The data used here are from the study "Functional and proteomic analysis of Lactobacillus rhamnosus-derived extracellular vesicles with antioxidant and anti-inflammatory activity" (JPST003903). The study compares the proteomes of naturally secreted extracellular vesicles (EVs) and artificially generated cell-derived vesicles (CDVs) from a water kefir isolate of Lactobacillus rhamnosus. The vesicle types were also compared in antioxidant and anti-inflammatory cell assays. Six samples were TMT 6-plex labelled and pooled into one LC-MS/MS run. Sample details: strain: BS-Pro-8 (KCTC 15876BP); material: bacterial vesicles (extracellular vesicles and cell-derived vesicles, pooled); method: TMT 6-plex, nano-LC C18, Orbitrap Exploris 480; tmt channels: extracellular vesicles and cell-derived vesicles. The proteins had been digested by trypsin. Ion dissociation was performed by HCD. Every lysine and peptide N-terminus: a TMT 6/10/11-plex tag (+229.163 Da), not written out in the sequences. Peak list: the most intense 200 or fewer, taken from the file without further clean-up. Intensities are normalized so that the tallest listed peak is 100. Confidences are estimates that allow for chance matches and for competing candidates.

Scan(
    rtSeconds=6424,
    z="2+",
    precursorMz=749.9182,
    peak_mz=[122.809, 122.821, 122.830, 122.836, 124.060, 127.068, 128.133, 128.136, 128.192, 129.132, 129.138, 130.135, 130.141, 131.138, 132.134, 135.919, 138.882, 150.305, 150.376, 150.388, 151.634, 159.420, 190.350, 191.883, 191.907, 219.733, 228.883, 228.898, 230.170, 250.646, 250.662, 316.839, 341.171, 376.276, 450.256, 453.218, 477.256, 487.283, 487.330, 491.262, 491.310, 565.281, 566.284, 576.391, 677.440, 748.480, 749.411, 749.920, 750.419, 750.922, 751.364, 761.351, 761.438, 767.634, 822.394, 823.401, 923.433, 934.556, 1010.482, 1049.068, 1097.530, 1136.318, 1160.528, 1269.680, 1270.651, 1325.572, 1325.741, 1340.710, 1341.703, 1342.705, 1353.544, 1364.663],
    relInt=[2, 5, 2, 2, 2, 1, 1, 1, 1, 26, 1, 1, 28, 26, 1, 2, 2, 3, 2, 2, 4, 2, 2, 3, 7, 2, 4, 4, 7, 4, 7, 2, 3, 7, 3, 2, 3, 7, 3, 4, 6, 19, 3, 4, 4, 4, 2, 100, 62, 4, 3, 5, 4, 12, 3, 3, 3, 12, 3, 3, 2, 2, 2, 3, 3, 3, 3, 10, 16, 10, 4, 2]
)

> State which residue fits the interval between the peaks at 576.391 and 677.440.
The match is threonine (T): gap 101.049, residue mass 101.048.

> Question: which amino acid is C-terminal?
That is lysine (K).

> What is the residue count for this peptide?
Residue count: 9.

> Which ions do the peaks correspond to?
- 376.28: y(1)+ +K
- 576.39: y(3)+ +SI
- 677.44: y(4)+ +T
- 934.56: y(6)+ +WA
- 450.26: b(2)+ +GY
- 565.28: b(3)+ +D
- 822.39: b(5)+ +WA
- 1010.48: b(7)+ +TS
- 749.92: parent++
- 230.17: tag ion
- 128.13: reporter ion
- 128.14: reporter ion
- 129.13: reporter ion
- 129.14: reporter ion
- 130.14: reporter ion
- 130.14: reporter ion
- 131.14: reporter ion
- 566.28: b(3)+ M+1
- 750.42: parent++ M+1
- 750.92: parent++ M+2
- 823.40: b(5)+ M+1

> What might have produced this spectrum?
GYDWATSIK
Est. probability: 0.99
Not ruled out: none found